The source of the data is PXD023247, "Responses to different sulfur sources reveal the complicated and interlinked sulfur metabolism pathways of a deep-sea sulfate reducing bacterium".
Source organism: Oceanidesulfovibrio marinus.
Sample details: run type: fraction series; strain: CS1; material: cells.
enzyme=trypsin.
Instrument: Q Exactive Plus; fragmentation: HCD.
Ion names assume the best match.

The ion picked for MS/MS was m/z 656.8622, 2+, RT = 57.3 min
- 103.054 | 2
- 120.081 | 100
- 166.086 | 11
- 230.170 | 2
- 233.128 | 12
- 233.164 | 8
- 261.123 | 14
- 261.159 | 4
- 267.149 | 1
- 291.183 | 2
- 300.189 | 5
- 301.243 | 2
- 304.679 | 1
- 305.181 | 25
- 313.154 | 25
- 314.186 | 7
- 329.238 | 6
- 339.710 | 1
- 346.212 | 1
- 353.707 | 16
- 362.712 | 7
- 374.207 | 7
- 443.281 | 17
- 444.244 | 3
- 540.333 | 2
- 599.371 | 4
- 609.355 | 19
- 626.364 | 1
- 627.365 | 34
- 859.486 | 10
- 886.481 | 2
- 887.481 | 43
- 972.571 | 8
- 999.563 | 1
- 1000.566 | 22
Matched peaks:
ion	m/z
y1+ +F	166.086
y2+ +F	313.154
b1+ +[+229.1629]-V	329.238
b2+ +N	443.281
b3+ +P	540.333
b4+ +S	627.365
b6+ +PY	887.481
b7+ +L	1000.566
b4-H2O+	609.355
a1+	301.243
a4+	599.371
a6+	859.486
a7+	972.571
PY-CO internal	233.128
LF-CO internal	233.164
PY internal	261.123
LF internal	261.159
PYL internal	374.207
imm(F)	120.081
cleaved tag	230.170
Suggested sequence: [+229.1629]-VNPSPYLFF
Conf.: 99%
Modifications: a TMT 6/10/11-plex tag on the N-terminus
Formula: C63[13C]4H94N11[15N]O15
Theoretical neutral mass: 1311.7066 Da
Mass error: +2.5 ppm
Intensity explained: 82%
Bonds covered: 7 of 8
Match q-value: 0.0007
Protein: Anthranilate synthase component I family protein (DQK91_05025, A0A6P1ZKA9)
Location: 242-250
Neutral mass: 1311.710 Da